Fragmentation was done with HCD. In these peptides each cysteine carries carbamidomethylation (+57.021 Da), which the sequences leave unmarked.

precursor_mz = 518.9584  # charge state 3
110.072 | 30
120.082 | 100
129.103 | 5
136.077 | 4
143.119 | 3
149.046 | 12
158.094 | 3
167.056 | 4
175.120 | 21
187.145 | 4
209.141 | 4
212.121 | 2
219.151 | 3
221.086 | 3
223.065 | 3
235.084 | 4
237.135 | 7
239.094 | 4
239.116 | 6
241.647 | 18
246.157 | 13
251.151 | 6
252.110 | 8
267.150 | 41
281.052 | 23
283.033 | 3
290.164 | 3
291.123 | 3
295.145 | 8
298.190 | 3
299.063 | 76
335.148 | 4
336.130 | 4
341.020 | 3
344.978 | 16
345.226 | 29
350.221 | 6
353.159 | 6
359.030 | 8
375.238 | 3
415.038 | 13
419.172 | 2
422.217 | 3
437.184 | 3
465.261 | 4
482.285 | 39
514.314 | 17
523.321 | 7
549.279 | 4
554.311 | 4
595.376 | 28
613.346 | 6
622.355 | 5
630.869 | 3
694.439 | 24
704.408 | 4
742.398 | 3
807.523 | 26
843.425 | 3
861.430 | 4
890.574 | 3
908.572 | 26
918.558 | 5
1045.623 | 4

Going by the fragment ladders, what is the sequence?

The precursor at m/z 518.9584, charge 3+, has a neutral mass of 1553.853 Da.

y series, C-terminal end first, starting from the mass of water plus a proton (19.018):
y1 175.120: +156.102 = R
y2 246.157: +71.037 = A
y3 345.226: +99.069 = V
y4 482.285: +137.059 = H
y5 595.376: +113.091 = L/I
y6 694.439: +99.063 = V
y7 807.523: +113.084 = L/I
y8 908.572: +101.049 = T
y9 1045.623: +137.051 = H
Interval from the last y ion to the full peptide (MH+): 509.24 = an unread stretch

b ions read from the N-terminal end; the starting point is a proton (1.007):
b2 295.145: +294.138 = possibly F + F
b 861.430: +566.285 = an unread stretch

Between the cleavages of b 295.145 and y 1045.623, by the precursor mass: 215.10 = a gap that may be N + T, or Q + S (this step gives no order)

These steps get as far as [294.138][215.10]HTLVLHVAR, leaving the gaps open. Read L as L or I.

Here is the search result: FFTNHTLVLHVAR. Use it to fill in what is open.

294.138: FF, 294.137 by calculation
215.10: TN, 215.091 by calculation
Total: 1553.847 Da calculated, 1553.853 Da from the precursor.

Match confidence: 0.99
Assigned peaks: H immonium = 110.072 | F immonium = 120.082 | y1-NH3 = 158.094 | y1 = 175.120 | internal HV-CO = 209.141 | internal HV = 237.135 | internal HT = 239.116 | y4²⁺ = 241.647 | y2 = 246.157 | internal LH = 251.151 | internal NH = 252.110 | a2 = 267.150 | b2 = 295.145 | y5²⁺ = 298.190 | internal TNH-H2O = 335.148 | y3 = 345.226 | internal VLH = 350.221 | internal TNH = 353.159 | b7-H2O²⁺ = 422.217 | y4-NH3 = 465.261 | y4 = 482.285 | y9-H2O²⁺ = 514.314 | y9²⁺ = 523.321 | y5 = 595.376 | y11-NH3²⁺ = 622.355 | y11²⁺ = 630.869 | y6 = 694.439 | y7 = 807.523 | b7-H2O = 843.425 | b7 = 861.430 | y8 = 908.572 | y9 = 1045.623